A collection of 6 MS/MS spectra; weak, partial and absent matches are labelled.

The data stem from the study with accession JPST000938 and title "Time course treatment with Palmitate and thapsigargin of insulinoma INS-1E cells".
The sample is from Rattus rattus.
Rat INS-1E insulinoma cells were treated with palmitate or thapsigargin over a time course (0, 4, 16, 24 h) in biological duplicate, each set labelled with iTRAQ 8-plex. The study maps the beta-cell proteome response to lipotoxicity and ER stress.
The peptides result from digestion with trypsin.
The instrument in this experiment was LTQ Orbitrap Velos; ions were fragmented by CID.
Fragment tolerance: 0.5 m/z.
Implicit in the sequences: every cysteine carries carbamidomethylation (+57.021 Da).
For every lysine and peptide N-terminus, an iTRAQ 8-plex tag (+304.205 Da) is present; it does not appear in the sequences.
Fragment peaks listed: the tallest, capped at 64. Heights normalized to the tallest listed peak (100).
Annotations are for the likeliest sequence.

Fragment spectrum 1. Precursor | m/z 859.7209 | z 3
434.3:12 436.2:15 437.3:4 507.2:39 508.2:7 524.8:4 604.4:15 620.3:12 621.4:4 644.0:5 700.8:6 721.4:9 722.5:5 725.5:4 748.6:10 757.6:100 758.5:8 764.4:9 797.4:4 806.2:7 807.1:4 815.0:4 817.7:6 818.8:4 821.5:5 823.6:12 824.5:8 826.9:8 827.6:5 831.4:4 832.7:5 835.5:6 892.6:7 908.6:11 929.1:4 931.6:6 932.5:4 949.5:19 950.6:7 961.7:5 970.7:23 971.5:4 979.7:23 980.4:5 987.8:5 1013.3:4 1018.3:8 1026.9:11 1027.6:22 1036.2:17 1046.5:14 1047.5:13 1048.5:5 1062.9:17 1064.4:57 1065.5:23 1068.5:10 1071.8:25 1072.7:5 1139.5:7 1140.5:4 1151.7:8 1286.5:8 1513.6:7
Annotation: 436.2 -> y3 +CTR, 507.2 -> y4 +A, 620.3 -> y5 +L, 721.4 -> y6 +T, 892.6 -> y8 +GN, 949.5 -> y9 +G, 1064.4 -> y10 +N[+0.9840], 434.3 -> b1 +E, 604.4 -> b3 +GI, 764.4 -> b4 +C, 821.5 -> b5 +G, 1068.5 -> b7 +SC, 1139.5 -> b8 +A, 1286.5 -> b9 +M[+15.9949], 700.8 -> b10^2 +N, 1513.6 -> b11 +I, 757.6 -> b11^2, 815.0 -> b12^2 +N[+0.9840], 929.1 -> b15^2 +GGN, 979.7 -> b16^2 +T, 1036.2 -> b17^2 +L, 1071.8 -> b18^2 +A, 1151.7 -> b19^2 +C, 931.6 -> y9-H2O, 1046.5 -> y10-H2O, 748.6 -> b11-H2O^2, 970.7 -> b16-H2O^2, 1026.9 -> b17-H2O^2, 437.3 -> y3 iso1, 508.2 -> y4 iso1, 621.4 -> y5 iso1, 722.5 -> y6 iso1, 950.6 -> y9 iso1, 1065.5 -> y10 iso1, 1140.5 -> b8 iso1
Proposed peptide: EGICGSCAM[+15.9949]NIN[+0.9840]GGNTLACTR 0.99
Mods: oxidation on M9 and deamidation on N12
Calculated monoisotopic mass: 2576.1394 Da

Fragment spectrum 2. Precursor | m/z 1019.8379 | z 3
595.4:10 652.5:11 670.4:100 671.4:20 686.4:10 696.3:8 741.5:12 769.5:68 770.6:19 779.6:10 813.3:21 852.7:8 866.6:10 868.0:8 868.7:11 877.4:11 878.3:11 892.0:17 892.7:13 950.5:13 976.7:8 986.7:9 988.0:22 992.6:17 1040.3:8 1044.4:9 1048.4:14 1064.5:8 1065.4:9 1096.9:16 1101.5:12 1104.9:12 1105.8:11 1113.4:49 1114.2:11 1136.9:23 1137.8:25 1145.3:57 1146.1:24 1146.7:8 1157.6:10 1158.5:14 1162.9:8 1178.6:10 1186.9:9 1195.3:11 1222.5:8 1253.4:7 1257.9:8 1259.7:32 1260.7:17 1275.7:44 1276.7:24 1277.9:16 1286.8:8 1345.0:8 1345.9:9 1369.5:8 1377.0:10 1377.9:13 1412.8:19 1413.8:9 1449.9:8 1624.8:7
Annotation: 852.7 -> y5, 1162.9 -> y7 +FY, 1275.7 -> y8 +P[+15.9949], 1412.8 -> y9 +H, 1624.8 -> y11 +PD, 813.3 -> y11^2, 877.4 -> y12^2 +E, 1048.4 -> y15^2 +PPM[+15.9949], 1096.9 -> y16^2 +P, 1145.3 -> y17^2 +P, 670.4 -> b3 +SYD, 769.5 -> b4 +V, 866.6 -> b5 +P, 1157.6 -> b8 +PPP, 892.0 -> b13^2, 1257.9 -> y8-H2O, 652.5 -> b3-H2O, 1286.8 -> b9-H2O, 671.4 -> b3 iso1, 770.6 -> b4 iso1, 1276.7 -> y8 iso1, 1413.8 -> y9 iso1
Proposed peptide: SYDVPPPPM[+15.9949]EPDHP[+15.9949]FYSNISK 0.55

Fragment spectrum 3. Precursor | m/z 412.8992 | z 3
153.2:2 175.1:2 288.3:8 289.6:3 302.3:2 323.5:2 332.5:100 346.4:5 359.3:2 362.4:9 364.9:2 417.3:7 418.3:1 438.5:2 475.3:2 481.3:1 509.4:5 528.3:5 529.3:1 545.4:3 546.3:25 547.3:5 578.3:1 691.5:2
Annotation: 288.3 -> y2 +LR, 417.3 -> y3 +E, 546.3 -> y4 +E, 362.4 -> b1 +G, 509.4 -> b2 +F, 691.5 -> b4 +S[-18.0106]L, 346.4 -> b4^2, 528.3 -> y4-H2O, 418.3 -> y3 iso1, 529.3 -> y4-H2O iso1, 547.3 -> y4 iso1
Proposed peptide: GFS[-18.0106]LEELR 0.90
Mods: dehydration on S3
Calculated monoisotopic mass: 1235.6817 Da

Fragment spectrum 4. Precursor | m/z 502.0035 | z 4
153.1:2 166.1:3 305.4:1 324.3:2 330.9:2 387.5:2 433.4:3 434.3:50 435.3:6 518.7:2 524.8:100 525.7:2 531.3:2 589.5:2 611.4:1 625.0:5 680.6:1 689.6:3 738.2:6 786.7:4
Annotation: 166.1 -> y2^2 +RR, 625.0 -> y10^2, 689.6 -> y11^2 +E, 738.2 -> y12^2 +P, 786.7 -> y13^2 +P, 524.8 -> y13^3, 434.3 -> b1 +E, 531.3 -> b2 +P, 435.3 -> b1 iso1
Proposed peptide: EPPEAIW[+31.9898]ADDVDRR 0.35

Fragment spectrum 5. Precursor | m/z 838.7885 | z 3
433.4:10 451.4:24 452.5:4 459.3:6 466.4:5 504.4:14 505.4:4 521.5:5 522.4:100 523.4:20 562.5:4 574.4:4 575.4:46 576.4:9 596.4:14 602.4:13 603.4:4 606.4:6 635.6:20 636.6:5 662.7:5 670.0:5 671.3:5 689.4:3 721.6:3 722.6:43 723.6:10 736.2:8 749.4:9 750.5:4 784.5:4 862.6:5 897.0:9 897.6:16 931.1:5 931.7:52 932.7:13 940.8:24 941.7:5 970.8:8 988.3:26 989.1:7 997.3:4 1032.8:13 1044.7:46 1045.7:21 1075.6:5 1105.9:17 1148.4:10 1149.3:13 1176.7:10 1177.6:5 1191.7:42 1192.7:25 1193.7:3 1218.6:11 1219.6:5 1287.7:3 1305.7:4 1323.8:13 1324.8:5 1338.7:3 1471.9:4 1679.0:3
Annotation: 451.4 -> y1 +K, 522.4 -> y2 +A, 635.6 -> y3 +I, 722.6 -> y4 +S, 932.7 -> y6 +LD[-18.0106], 1176.7 -> y8 +DE, 1323.8 -> y9 +F, 662.7 -> y9^2, 736.2 -> y10^2 +F, 970.8 -> y14^2, 504.4 -> b2 +QA, 575.4 -> b3 +A, 1044.7 -> b7, 1191.7 -> b8 +F, 596.4 -> b8^2, 1338.7 -> b9 +F, 670.0 -> b9^2, 897.0 -> b13^2, 940.8 -> b14^2 +S, 1679.0 -> b12-NH3, 988.3 -> b15-H2O^2, 433.4 -> b1 or y1-H2O, 931.7 -> b14-H2O^2 or b6, 1032.8 -> b16^2 or y16-H2O^2, 452.5 -> y1 iso1, 523.4 -> y2 iso1, 576.4 -> b3 iso1, 636.6 -> y3 iso1, 723.6 -> y4 iso1, 1045.7 -> b7 iso1, 1177.6 -> y8 iso1, 1192.7 -> b8 iso1, 1324.8 -> y9 iso1
Proposed peptide: QAAPCVLFFDELD[-18.0106]SIAK 0.60 or QAAPCVLFFD[-18.0106]ELDSIAK 0.20 or QAAPCVLFFDE[-18.0106]LDSIAK 0.05
From protein: Transitional endoplasmic reticulum ATPase (Vcp, P46462)

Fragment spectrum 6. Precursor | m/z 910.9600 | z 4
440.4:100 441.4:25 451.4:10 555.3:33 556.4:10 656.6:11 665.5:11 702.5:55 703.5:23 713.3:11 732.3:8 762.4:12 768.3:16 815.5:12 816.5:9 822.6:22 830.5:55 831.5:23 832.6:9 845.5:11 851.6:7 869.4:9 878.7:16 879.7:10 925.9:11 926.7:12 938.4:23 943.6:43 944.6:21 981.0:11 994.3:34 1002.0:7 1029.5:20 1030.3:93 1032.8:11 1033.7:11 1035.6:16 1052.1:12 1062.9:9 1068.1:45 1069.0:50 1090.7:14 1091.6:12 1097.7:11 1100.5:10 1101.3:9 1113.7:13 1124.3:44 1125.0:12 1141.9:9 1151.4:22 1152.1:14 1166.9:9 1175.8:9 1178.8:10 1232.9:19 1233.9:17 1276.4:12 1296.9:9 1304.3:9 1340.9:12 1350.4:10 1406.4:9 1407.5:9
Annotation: nothing assigned
Proposed peptide: no reliable match